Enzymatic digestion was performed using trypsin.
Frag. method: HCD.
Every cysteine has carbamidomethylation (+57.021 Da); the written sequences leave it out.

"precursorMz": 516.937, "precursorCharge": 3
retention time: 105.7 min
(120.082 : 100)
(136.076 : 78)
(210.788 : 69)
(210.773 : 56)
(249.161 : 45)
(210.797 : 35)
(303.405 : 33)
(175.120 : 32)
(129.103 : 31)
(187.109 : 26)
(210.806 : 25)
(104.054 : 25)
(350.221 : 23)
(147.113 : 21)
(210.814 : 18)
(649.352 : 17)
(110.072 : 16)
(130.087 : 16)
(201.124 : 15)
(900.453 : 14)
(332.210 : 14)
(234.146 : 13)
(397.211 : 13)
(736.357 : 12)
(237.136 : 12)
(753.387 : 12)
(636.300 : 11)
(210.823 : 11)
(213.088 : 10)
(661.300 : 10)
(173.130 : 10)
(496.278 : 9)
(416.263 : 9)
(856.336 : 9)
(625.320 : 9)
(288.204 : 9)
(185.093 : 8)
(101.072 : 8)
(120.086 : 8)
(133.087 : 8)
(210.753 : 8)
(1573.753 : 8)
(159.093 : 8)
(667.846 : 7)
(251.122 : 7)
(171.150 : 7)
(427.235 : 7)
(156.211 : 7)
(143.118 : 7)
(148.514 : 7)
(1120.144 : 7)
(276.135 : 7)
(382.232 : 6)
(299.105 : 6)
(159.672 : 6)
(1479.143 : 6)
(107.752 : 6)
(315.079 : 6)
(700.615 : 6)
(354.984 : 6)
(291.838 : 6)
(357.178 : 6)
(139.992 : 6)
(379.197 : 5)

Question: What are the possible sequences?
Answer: HVIPAMFQEVYSK
Chance of being right: 99%

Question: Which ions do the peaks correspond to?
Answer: imm. Q 101.07, imm. M 104.05, imm. H 110.07, imm. F 120.08, y1-H2O 129.10, y1-NH3 130.09, imm. Y 136.08, y1 147.11, y2 234.15, b2 237.14, b3-H2O 332.21, b3 350.22, int. QEV 357.18, y3-H2O 379.20, y3 397.21, y4 496.28, y5 625.32, b6 649.35, y6-NH3 736.36, y6 753.39, y7 900.45

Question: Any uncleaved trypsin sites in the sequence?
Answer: It has none.

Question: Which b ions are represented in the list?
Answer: b2, b3 and b6.